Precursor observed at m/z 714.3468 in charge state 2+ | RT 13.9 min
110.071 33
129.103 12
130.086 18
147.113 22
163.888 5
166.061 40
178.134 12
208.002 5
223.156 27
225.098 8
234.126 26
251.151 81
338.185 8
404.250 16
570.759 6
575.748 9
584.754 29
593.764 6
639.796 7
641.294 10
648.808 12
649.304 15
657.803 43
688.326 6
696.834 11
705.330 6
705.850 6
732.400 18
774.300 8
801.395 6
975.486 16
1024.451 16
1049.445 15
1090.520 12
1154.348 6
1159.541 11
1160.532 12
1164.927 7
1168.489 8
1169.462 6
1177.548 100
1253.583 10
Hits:
1. LHSDQDRGDGSLK (confident, 99%)
Modified residues: none
Mass error: -0.7 ppm
Share of listed intensity explained: 73%
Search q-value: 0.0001
Protein match: Cadherin-6 (CDH6, P55285)
Organism: Homo sapiens
Order taken from the database: Q5-D6, R7-D9, G10-S11
Peak annotations: 1177.548 y11; 251.151 b2; 657.803 y12++; 110.071 imm H; 584.754 b11++; 223.156 a2; 147.113 y1; 130.086 y1-NH3; 732.400 y7; 1024.451 b9; 404.250 y4; 975.486 y9; 649.304 y12-H2O++ isotope; 129.103 y1-H2O; 1160.532 y11-NH3; 648.808 y12-H2O++; 1090.520 y10; 1159.541 y11-H2O; 641.294 b12++; 575.748 b11-H2O++; 1168.489 b11; 225.098 internal HS; 338.185 b3

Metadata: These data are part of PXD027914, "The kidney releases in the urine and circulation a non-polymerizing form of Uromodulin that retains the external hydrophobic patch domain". The sample is from Homo sapiens. Sample details: material: urine; method: Orbitrap Exploris 480, FAIMS 3 compensation voltages, 180 min gradient. enzyme=trypsin. These are HCD spectra.